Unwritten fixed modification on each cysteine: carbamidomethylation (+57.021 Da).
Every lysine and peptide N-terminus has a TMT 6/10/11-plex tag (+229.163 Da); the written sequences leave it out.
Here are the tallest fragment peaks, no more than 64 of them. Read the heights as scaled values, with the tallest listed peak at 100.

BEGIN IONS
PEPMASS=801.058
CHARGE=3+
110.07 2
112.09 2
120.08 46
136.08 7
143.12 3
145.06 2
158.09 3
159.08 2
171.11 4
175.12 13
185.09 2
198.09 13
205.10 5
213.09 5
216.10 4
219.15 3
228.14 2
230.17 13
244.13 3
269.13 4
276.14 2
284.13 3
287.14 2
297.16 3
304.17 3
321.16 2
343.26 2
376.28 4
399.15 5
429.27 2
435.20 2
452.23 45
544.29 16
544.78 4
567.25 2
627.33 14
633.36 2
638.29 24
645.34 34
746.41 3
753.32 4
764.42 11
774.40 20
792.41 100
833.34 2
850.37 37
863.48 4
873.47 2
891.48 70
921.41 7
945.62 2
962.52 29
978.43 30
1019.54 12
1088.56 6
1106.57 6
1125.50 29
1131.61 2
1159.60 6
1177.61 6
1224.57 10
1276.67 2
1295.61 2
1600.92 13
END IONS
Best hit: AGADTFVAGSAVFGAPDADGGYR (0.99)
PTMs: only the fixed ones; Theoretical neutral mass: 2400.1549 Da; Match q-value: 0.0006; Protein: Ribulose-phosphate 3-epimerase 2 (rpe2, Q04539); Protein positions: 206-228; Observed mass: 2400.152 Da
Annotation:
ion	m/z
y(1)+	175.12
y(4)+	452.23
y(5)+	567.25
y(6)+	638.29
y(7)+	753.32
y(8)+	850.37
y(9)+	921.41
y(10)+	978.43
y(11)+	1125.50
y(12)+	1224.57
y(13)+	1295.61
b(3)+	429.27
b(4)+	544.29
b(5)+	645.34
b(6)+	792.41
b(7)+	891.48
b(8)+	962.52
b(9)+	1019.54
b(10)+	1106.57
b(11)+	1177.61
b(12)+	1276.67
y(1)-NH3+	158.09
y(2)-NH3+	321.16
y(4)-NH3+	435.20
y(8)-NH3+	833.34
b(5)-H2O+	627.33
b(6)-H2O+	774.40
b(7)-H2O+	873.47
b(10)-H2O+	1088.56
b(11)-H2O+	1159.60
a(6)+	764.42
a(7)+	863.48
internal-VA-CO	143.12
internal-GS	145.06
internal-SA	159.08
internal-VA	171.11
internal-PD-CO	185.09
internal-AGS-H2O	198.09
internal-FG	205.10
internal-PD	213.09
internal-AGS	216.10
internal-VAG	228.14
internal-FGA	276.14
internal-APD	284.13
internal-AGSA	287.14
internal-VFG	304.17
internal-PDAD	399.15
R-NH3 immonium	112.09
F immonium	120.08
Y immonium	136.08
cleaved tag	230.17

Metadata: The sample was obtained from Cupriavidus necator H16. The sample: strain: H16; material: cells. Protease used: trypsin. The instrument used was Q Exactive. The software merged each recognised isotope cluster into one peak at charge 1.